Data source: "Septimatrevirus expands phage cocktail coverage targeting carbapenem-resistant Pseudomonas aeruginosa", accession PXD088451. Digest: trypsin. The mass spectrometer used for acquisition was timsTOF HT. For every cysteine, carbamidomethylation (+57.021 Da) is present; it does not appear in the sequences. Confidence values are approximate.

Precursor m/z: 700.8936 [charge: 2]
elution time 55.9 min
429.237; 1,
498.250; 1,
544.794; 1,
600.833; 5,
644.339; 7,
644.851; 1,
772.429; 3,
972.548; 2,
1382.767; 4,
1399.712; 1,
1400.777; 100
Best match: LSLDSIKPSVGER (confidence 90%)
Modified residues: none
Elemental formula: C60H105N17O21
Error: +4.0 ppm
Share of listed intensity explained: 94%
Bond coverage: 4 of 12
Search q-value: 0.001
Residues the ladder does not order: L1-S2, L3-D4, S5-I6, P8-R13
Annotation:
b4 429.237
b5-H2O 498.250
y11^2 600.833
y6 644.339
y7 772.429
y9 972.548
precursor 1400.777